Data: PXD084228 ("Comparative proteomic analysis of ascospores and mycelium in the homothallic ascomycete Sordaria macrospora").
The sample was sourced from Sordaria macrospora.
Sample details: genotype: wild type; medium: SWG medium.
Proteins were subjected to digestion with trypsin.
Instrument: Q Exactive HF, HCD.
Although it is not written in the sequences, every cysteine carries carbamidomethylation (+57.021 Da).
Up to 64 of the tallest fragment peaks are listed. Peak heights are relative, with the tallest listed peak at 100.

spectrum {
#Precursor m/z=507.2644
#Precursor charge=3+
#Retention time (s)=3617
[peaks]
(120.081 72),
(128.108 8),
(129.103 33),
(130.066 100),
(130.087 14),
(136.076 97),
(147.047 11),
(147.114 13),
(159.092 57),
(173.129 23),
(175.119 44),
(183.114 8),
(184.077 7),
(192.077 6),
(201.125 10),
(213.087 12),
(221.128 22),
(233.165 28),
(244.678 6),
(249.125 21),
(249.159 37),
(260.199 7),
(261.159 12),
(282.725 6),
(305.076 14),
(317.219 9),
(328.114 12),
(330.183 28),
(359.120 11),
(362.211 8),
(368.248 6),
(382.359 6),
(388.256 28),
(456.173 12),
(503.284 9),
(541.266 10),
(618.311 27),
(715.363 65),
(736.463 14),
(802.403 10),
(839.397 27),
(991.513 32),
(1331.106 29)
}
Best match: VTFIAWSPDDAGIK - high
Modifications: none; Molecular formula: C71H106N16O21; Calculated monoisotopic mass: 1518.7718 Da; Precursor mass error: -0.3 ppm; Explained intensity: 45%; Bonds covered: 9 of 13; Precursor neutral mass: 1518.771 Da
Annotated peaks: {"imm. F": 120.081, "y7": 715.363, "imm. W": 159.092, "y1-H2O": 129.103, "y4": 388.256, "b3-H2O": 330.183, "y6": 618.311, "a2": 173.129, "y1-NH3": 130.087, "y1": 147.114, "int(PDDAG)": 456.173, "int(PDD)": 328.114, "int(DDAG)": 359.120, "b2": 201.125, "y8": 802.403, "y5": 503.284, "y3": 317.219, "int(TFI)": 362.211, "b2-H2O": 183.114, "y2": 260.199}